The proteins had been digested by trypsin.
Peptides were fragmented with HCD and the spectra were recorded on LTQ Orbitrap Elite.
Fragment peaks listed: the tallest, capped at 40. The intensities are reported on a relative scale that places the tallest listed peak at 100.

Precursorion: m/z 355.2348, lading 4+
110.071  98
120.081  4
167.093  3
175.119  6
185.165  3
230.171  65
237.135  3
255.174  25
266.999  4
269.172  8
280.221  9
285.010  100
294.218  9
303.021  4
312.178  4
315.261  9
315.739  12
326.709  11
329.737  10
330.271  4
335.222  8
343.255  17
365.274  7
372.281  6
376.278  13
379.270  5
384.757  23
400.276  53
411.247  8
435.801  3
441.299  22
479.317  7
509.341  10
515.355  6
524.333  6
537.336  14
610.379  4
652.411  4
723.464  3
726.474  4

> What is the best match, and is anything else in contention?
[TMT6plex]-LGHLVHRK[TMT6plex]
Estimated probability: 99%

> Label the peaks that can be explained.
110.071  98 [H immonium]
120.081  4 [unassigned]
167.093  3 [unassigned]
175.119  6 [unassigned]
185.165  3 [unassigned]
230.171  65 [whole tag]
237.135  3 [int. VH]
255.174  25 [unassigned]
266.999  4 [unassigned]
269.172  8 [b(3)^2]
280.221  9 [unassigned]
285.010  100 [unassigned]
294.218  9 [unassigned]
303.021  4 [unassigned]
312.178  4 [unassigned]
315.261  9 [a(1)]
315.739  12 [unassigned]
326.709  11 [y(3)-NH3^2]
329.737  10 [unassigned]
330.271  4 [unassigned]
335.222  8 [y(3)^2]
343.255  17 [b(1)]
365.274  7 [unassigned]
372.281  6 [a(2)]
376.278  13 [y(1)]
379.270  5 [unassigned]
384.757  23 [y(4)^2]
400.276  53 [b(2)]
411.247  8 [unassigned]
435.801  3 [unassigned]
441.299  22 [y(5)^2]
479.317  7 [unassigned]
509.341  10 [a(3)]
515.355  6 [y(2)-NH3]
524.333  6 [unassigned]
537.336  14 [b(3)]
610.379  4 [unassigned]
652.411  4 [y(3)-NH3]
723.464  3 [unassigned]
726.474  4 [unassigned]